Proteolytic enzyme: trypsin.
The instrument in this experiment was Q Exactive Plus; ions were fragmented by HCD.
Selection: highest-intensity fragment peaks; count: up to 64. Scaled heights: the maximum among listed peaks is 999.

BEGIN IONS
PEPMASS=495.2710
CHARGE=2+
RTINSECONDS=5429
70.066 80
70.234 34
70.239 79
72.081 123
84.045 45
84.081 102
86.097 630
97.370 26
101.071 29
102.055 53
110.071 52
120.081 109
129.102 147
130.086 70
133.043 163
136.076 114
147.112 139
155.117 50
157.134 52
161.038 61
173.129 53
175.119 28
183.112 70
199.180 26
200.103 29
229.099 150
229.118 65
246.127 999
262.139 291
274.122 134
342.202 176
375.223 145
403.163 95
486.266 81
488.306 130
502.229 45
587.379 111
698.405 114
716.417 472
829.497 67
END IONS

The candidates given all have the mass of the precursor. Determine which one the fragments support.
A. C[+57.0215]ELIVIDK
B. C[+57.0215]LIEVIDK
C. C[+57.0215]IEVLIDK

Answer C: C[+57.0215]IEVLIDK.

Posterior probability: 99%
Peak assignments: a2 = 246.127; imm(L/I) = 86.097; y6 = 716.417; y2 = 262.139; int IEV = 342.202; a1 = 133.043; y1-H2O = 129.102; y3 = 375.223; y1 = 147.112; b2 = 274.122; y4 = 488.306; imm(V) = 72.081; y6-H2O = 698.405; y5 = 587.379; imm(K-NH3) = 84.081; b3 = 403.163; precursor-H2O²⁺ = 486.266; y1-NH3 = 130.086; y7 = 829.497; int EV = 229.118; imm(E) = 102.055; imm(E-H2O) = 84.045; b4 = 502.229